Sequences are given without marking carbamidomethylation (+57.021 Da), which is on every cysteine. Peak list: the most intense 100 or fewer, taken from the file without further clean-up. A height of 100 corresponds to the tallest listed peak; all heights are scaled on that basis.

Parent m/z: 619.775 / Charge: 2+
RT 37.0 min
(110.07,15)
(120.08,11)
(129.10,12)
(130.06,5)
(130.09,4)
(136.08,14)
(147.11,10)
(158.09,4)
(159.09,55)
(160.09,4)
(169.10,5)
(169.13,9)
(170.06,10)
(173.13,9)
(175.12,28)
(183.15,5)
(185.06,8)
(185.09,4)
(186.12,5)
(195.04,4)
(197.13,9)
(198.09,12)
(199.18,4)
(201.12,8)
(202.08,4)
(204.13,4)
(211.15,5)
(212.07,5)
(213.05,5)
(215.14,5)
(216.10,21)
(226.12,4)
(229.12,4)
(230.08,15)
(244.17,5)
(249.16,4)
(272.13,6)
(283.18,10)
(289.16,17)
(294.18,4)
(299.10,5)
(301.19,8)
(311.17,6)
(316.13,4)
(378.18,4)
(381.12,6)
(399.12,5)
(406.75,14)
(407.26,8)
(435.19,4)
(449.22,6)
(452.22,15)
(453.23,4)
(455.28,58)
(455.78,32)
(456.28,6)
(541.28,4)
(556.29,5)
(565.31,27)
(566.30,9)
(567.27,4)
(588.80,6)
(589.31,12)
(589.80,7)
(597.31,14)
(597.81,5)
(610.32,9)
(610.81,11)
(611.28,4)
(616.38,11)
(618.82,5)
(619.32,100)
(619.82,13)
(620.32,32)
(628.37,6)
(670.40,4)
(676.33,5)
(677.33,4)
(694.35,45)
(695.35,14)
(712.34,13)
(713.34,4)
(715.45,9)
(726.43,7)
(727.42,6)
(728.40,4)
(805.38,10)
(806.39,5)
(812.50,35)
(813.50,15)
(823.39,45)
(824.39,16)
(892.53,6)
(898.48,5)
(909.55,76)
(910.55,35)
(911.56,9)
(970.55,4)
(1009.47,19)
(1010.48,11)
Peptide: DNWEELYNR
Reliability: 0.99
Modified residues: none
Molecular formula: C54H75N15O19
Monoisotopic mass: 1237.5364 Da
Bonds covered: 7 of 8
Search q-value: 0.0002
Protein's organism: Bos taurus
Stretches of unproven order: D1-N2
Explained peaks: imm. Y (136.08), y1-NH3 (158.09), imm. W (159.09), imm. W+i (160.09), y1 (175.12), a2 (202.08), b2-H2O (212.07), b2-NH3 (213.05), b2 (230.08), y2-NH3 (272.13), y2 (289.16), b3-NH3 (399.12), y3-NH3 (435.19), y3 (452.22), y3+i (453.23), y4 (565.31), y5-H2O (676.33), y5-H2O+i (677.33), y5 (694.35), y5+i (695.35), y6-H2O (805.38), y6-H2O+i (806.39), y6 (823.39), y6+i (824.39), y7 (1009.47), y7+i (1010.48)

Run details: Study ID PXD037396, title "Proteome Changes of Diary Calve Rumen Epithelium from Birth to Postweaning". Material from Bos taurus was analysed. Sample conditions: strain: Holstein; material: rumen epithelium. Protease used: trypsin. Run on Q Exactive HF, fragmented with HCD.